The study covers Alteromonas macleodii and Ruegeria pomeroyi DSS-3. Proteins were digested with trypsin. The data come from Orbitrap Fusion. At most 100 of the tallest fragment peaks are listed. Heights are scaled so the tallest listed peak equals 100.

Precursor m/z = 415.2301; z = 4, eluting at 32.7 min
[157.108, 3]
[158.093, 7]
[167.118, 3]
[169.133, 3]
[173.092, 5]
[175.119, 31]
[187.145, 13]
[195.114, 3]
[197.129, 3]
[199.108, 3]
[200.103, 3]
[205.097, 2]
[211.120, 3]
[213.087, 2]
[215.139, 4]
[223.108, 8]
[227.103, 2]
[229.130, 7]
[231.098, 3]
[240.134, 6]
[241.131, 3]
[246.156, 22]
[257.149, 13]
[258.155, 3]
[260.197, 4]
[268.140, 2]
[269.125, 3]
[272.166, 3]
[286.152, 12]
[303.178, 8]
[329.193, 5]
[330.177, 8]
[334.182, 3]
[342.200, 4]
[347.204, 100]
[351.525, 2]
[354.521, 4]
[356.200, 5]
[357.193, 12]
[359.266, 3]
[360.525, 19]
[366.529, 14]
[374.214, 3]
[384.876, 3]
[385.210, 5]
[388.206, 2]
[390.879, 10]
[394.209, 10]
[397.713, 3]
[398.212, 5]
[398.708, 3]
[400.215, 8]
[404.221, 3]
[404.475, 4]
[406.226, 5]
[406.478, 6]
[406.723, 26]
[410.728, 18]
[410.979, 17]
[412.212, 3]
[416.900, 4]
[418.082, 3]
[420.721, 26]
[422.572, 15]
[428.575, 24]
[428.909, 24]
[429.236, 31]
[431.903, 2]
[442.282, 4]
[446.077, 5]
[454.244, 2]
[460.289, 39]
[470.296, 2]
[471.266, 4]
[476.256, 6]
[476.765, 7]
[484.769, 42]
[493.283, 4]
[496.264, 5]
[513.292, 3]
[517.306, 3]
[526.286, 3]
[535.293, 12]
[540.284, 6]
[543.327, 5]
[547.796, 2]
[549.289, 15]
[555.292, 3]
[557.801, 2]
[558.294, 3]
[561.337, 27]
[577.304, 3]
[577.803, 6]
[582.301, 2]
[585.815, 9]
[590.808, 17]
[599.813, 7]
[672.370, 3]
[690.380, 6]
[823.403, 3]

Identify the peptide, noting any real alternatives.
REARPTEKETLTAR - 99%

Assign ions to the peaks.
175.12 y_1; 246.16 y_2; 347.20 y_3; 460.29 y_4; 561.34 y_5; 690.38 y_6; 286.15 b_2; 513.29 b_4; 257.15 b_4^2; 356.20 b_6^2; 420.72 b_7^2; 484.77 b_8^2; 549.29 b_9^2; 366.53 b_9^3; 599.81 b_10^2; 400.22 b_10^3; 157.11 y_1-H2O; 158.09 y_1-NH3; 229.13 y_2-NH3; 330.18 y_3-NH3; 442.28 y_4-H2O; 543.33 y_5-H2O; 272.17 y_5-H2O^2; 672.37 y_6-H2O; 268.14 b_2-H2O; 269.13 b_2-NH3; 496.26 b_4-NH3; 823.40 b_7-NH3; 412.21 b_7-NH3^2; 476.26 b_8-NH3^2; 540.28 b_9-H2O^2; 590.81 b_10-H2O^2; 258.16 a_2; 329.19 a_3; 410.73 precursor-H2O^4; 410.98 precursor-NH3^4; 173.09 int TA; 187.15 int TL-CO; 197.13 int TL-H2O; 199.11 int PT; 213.09 int TE-H2O; 215.14 int TL; 231.10 int TE; 454.24 int EARP

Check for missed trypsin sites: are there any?
2, C-terminal to R1 and K8.